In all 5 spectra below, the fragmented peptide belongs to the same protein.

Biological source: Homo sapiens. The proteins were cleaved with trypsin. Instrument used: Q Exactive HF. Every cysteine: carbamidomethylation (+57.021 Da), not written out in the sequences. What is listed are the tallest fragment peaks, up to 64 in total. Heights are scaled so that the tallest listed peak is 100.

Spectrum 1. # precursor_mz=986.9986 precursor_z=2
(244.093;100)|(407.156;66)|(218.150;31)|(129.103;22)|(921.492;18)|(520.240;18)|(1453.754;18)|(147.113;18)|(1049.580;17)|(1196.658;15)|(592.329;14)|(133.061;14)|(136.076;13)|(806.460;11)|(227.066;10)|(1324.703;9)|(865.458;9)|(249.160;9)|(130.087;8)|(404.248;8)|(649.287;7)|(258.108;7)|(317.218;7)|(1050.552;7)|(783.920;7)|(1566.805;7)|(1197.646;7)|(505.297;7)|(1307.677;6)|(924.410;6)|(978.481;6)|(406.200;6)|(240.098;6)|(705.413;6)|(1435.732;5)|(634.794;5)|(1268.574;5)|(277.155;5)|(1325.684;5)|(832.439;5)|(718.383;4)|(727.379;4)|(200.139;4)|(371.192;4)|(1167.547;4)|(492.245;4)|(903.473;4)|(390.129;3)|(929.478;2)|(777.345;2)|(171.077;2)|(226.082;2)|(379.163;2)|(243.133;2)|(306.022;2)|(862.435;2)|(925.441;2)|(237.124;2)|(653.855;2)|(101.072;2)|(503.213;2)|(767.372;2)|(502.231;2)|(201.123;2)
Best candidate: DQYIEQFKDTLSTSVAK (high)
Labelled peaks: 101.07 Q immonium; 129.10 y1-H2O; 130.09 y1-NH3; 136.08 Y immonium; 147.11 y1; 200.14 y2-H2O; 201.12 y2-NH3; 218.15 y2; 226.08 b2-H2O; 227.07 b2-NH3; 240.10 internal-EQ-H2O; 243.13 internal-IE; 244.09 b2; 249.16 internal-YI-CO; 258.11 internal-EQ; 277.16 internal-YI; 317.22 y3; 371.19 internal-IEQ; 379.16 a3; 390.13 b3-NH3; 404.25 y4; 406.20 internal-YIE; 407.16 b3; 492.25 a4; 502.23 b4-H2O; 503.21 b4-NH3; 505.30 y5; 520.24 b4; 592.33 y6; 634.79 b10(2+); 649.29 b5; 653.86 y12-H2O(2+); 705.41 y7; 718.38 y13-H2O(2+); 727.38 y13(2+); 777.35 b6; 783.92 y14(2+); 806.46 y8; 865.46 y15(2+); 903.47 y9-H2O; 921.49 y9; 924.41 b7; 929.48 y16(2+); 978.48 parent-NH3(2+); 1049.58 y10; 1167.55 b9; 1196.66 y11; 1268.57 b10; 1307.68 y12-NH3; 1324.70 y12; 1435.73 y13-H2O; 1453.75 y13

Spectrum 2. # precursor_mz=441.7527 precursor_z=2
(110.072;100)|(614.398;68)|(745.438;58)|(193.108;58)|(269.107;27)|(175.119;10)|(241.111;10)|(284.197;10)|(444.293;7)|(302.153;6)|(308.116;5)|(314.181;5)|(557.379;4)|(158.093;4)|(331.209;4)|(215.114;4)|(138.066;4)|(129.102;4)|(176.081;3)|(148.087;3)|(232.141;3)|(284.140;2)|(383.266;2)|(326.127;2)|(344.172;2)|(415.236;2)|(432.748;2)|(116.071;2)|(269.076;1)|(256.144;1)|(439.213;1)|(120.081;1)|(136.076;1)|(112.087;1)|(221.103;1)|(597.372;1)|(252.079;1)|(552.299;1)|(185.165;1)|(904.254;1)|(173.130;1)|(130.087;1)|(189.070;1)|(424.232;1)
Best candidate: HMGLLVGR (high)
Labelled peaks: 110.07 H immonium; 112.09 R-NH3 immonium; 158.09 y1-NH3; 175.12 y1; 189.07 internal-MG; 215.11 y2-NH3; 232.14 y2; 241.11 a2; 269.11 b2; 284.20 internal-GLL; 302.15 internal-MGL; 308.12 b3-H2O; 314.18 y3-NH3; 326.13 b3; 331.21 y3; 383.27 internal-GLLV; 415.24 internal-MGLL; 432.75 parent-H2O(2+); 439.21 b4; 444.29 y4; 552.30 b5; 557.38 y5; 597.37 y6-NH3; 614.40 y6; 745.44 y7

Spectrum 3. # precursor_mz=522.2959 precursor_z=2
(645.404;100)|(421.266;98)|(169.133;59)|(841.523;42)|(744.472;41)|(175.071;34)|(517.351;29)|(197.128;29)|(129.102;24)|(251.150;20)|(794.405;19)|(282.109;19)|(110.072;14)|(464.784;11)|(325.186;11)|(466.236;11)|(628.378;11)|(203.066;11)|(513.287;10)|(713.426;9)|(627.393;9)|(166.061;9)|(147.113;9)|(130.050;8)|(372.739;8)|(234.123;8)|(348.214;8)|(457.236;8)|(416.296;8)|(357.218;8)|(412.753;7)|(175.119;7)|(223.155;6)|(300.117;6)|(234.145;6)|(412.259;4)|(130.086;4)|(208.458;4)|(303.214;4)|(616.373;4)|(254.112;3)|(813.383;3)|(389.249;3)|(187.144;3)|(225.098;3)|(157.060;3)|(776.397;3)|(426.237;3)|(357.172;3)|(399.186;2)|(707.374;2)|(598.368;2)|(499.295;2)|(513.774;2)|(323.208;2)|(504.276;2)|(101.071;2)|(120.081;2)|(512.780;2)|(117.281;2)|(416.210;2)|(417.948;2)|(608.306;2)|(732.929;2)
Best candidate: DSPVQTIRK (high)
Labelled peaks: 101.07 Q immonium; 129.10 y1-H2O; 130.09 y1-NH3; 147.11 y1; 169.13 internal-PV-CO; 175.07 a2; 197.13 internal-PV; 203.07 b2; 282.11 b3-H2O; 300.12 b3; 303.21 y2; 323.21 y5(2+); 325.19 internal-PVQ; 372.74 y6(2+); 399.19 b4; 412.26 y7-H2O(2+); 412.75 y7-NH3(2+); 416.30 y3; 421.27 y7(2+); 426.24 internal-PVQT; 464.78 y8(2+); 499.30 internal-QTIR; 513.29 parent-H2O(2+); 517.35 y4; 627.39 y5-H2O; 628.38 y5-NH3; 645.40 y5; 744.47 y6; 841.52 y7

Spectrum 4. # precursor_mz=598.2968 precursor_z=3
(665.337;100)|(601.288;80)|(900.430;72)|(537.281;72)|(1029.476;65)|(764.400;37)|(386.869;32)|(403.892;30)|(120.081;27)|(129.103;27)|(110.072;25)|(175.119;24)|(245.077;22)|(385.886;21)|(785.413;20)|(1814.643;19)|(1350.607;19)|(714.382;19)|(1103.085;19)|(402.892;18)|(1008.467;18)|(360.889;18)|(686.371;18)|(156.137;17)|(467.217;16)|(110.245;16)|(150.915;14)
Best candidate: ARGGVCIADEVQTGFGR (high)
Labelled peaks: 120.08 F immonium; 175.12 y1; 245.08 internal-DE; 537.28 y5; 601.29 b6; 665.34 y6; 714.38 b7; 764.40 y7; 785.41 b8; 900.43 b9; 1008.47 y9; 1029.48 b10

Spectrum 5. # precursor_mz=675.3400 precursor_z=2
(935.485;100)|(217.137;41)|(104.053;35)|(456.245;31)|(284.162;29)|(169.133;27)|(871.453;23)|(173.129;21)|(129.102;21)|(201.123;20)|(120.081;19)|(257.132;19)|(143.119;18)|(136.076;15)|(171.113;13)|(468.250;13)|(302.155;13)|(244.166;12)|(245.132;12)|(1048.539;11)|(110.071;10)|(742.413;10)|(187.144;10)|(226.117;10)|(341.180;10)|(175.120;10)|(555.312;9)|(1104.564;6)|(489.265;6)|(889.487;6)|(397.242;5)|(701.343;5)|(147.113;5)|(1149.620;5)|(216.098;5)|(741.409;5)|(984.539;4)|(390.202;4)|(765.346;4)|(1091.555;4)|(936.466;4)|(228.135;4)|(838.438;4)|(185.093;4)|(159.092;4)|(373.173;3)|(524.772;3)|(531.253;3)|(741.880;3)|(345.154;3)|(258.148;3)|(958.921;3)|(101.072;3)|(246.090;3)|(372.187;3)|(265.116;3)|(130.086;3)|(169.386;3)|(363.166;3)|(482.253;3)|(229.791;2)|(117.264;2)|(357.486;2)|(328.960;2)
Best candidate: GLMIGIEM[Oxidation]VQDK (fairly high)
Labelled peaks: 101.07 Q immonium; 104.05 M immonium; 129.10 y1-H2O; 130.09 y1-NH3; 143.12 a2; 147.11 y1; 171.11 b2; 302.16 b3; 372.19 y3-H2O; 373.17 y3-NH3; 390.20 y3; 489.27 y4; 524.77 y9(2+); 701.34 y6-CH4SO; 765.35 y6; 871.45 y8-CH4SO; 984.54 y9-CH4SO; 1048.54 y9

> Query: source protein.
Alanine--glyoxylate aminotransferase 2, mitochondrial (AGXT2, Q9BYV1).

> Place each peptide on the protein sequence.
DSPVQTIRK (243-251), DQYIEQFKDTLSTSVAK (263-279), ARGGVCIADEVQTGFGR (312-328), GLMIGIEMVQDK (435-446), HMGLLVGR (466-473).

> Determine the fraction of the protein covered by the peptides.
Residues covered: 63; residues in the protein: 514; coverage: 12%.